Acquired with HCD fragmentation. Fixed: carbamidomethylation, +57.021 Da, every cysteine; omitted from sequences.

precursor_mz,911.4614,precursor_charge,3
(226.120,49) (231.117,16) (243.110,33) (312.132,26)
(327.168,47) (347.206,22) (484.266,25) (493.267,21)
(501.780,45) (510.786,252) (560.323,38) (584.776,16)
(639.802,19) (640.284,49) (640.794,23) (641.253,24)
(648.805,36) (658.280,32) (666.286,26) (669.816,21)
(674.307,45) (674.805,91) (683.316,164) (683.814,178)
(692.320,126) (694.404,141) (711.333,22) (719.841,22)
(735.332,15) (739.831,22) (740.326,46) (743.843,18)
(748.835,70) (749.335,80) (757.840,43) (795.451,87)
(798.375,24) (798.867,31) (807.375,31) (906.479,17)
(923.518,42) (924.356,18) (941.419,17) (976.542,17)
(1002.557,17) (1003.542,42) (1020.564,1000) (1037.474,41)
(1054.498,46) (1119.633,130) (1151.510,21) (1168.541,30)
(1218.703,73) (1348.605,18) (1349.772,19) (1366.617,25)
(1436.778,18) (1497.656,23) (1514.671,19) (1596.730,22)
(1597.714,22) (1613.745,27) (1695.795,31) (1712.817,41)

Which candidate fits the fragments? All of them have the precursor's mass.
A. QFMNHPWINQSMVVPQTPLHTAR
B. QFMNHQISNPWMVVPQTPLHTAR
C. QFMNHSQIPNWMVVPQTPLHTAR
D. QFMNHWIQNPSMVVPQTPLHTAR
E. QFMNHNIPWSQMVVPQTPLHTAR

Select A (QFMNHPWINQSMVVPQTPLHTAR).

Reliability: secure
Labelled peaks:
347.21,y3
484.27,y4
694.40,y6
795.45,y7
923.52,y8
1020.56,y9
510.79,y9 2+
1119.63,y10
560.32,y10 2+
1218.70,y11
1436.78,y13
658.28,b5
941.42,b7
1054.50,b8
1168.54,b9
584.78,b9 2+
648.81,b10 2+
692.32,b11 2+
1514.67,b12
757.84,b12 2+
1613.75,b13
807.38,b13 2+
1712.82,b14
906.48,y8-NH3
1002.56,y9-H2O
1003.54,y9-NH3
501.78,y9-H2O 2+
641.25,b5-NH3
1037.47,b8-NH3
1151.51,b9-NH3
639.80,b10-H2O 2+
1366.62,b11-NH3
683.32,b11-H2O 2+
683.81,b11-NH3 2+
1497.66,b12-NH3
748.84,b12-H2O 2+
749.34,b12-NH3 2+
1596.73,b13-NH3
798.38,b13-H2O 2+
798.87,b13-NH3 2+
1695.80,b14-NH3
226.12,int. PQ
231.12,int. MV
243.11,int. NQ
327.17,int. PQT